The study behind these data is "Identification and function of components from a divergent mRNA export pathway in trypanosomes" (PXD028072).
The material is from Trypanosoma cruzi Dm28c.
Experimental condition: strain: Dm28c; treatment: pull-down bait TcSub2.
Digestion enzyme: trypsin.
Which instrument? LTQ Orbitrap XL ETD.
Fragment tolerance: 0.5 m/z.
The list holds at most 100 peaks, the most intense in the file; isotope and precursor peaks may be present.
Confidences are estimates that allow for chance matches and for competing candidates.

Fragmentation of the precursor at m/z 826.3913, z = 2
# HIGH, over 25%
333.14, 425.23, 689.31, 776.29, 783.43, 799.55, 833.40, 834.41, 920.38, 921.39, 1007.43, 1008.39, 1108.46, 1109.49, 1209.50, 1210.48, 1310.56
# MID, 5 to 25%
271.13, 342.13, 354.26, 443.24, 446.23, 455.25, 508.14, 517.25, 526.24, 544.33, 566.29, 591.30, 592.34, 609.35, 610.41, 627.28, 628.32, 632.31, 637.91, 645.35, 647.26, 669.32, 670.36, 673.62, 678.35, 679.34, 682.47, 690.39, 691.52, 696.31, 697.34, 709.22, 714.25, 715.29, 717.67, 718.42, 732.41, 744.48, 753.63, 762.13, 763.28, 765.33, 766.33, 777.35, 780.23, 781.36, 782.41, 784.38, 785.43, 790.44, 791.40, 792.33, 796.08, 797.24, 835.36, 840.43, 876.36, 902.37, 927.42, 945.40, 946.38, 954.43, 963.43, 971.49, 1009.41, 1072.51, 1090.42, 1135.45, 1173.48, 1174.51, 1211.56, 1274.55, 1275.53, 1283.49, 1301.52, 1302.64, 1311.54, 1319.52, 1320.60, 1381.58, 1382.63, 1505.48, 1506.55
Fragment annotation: 920.38 [y10], 1007.43 [y11], 1108.46 [y12], 1008.39 [y11+i], 689.31 [y7], 921.39 [y10+i], 1109.49 [y12+i], 1209.50 [y13], 833.40 [y9], 1310.56 [y14], 776.29 [y8], 1210.48 [y13+i], 333.14 [y3], 834.41 [y9+i], 425.23 [b6-18], 1311.54 [y14+i], 526.24 [b7-18], 714.25 [b9-18], 627.28 [b8-18], 777.35 [y8+i], 1319.52 [b16], 517.25 [y5], 446.23 [y4], 690.39 [y7+i], 443.24 [b6], 1320.60 [b16+i], 732.41 [b9], 645.35 [b8], 342.13 [b5], 1301.52 [b16-18], 632.31 [y6], 628.32 [b8-18+i], 1381.58 [y15], 1505.48 [b18], 963.43 [b12], 1302.64 [b16-18+i], 544.33 [b7], 945.40 [b12-18], 1090.42 [y12-18], 1135.45 [b14], 902.37 [y10-18], 271.13 [b4], 876.36 [b11]
Sequence: GAAAATTTSSGSGDALGEK
Reliability: firm
Modified residues: none; Calculated mass: 1650.7697 Da; Share of listed intensity explained: 64%; Bonds covered: 14 of 18; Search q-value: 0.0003; Source protein: SURP motif domain-containing protein (TCDM_10206, V5BCN7); Residues: 326-344; Taxon: Trypanosoma cruzi; Order taken from the database: G1-A4, G17-E18